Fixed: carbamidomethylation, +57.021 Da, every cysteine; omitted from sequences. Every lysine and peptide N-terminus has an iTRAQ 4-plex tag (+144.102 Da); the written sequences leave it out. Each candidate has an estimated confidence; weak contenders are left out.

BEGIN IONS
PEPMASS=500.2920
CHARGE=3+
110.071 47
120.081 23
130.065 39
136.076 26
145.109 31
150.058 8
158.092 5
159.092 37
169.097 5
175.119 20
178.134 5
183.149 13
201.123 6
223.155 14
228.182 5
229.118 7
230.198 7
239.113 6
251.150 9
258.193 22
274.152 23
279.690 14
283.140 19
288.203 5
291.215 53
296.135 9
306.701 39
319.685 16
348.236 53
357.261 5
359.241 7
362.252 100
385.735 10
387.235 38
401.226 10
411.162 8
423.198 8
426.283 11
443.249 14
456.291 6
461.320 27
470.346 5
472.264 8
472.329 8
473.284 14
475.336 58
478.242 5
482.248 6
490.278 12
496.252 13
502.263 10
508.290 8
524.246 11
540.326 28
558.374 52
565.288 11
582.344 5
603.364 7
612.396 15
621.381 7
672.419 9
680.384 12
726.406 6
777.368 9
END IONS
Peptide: IPANWTNPLGK, probability 99%
Mods: only the fixed ones
Molecular formula: C64[13C]6H111N17[15N]2O17
Monoisotopic mass: 1497.8547 Da
Error: -0.4 ppm
Bonds covered: 9 of 10
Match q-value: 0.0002
Precursor neutral mass: 1497.854 Da
Order not fixed by the main ion series: P2-A3
Ions assigned:
145.109	cleaved tag
159.092	imm(W)
230.198	a1
258.193	b1
279.690	y4^2+
283.140	PAN internal
291.215	y1
348.236	y2
387.235	y6^2+
426.283	b3
461.320	y3
540.326	b4
558.374	y4
672.419	y5
726.406	b5

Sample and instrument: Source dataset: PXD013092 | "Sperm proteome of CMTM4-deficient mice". The sample is from Mus musculus. Sample conditions: material: sperm; itraq mix: Cmtm4 knockout and wild type. Peptides were produced with trypsin as the protease. What were the spectra measured on? Q Exactive.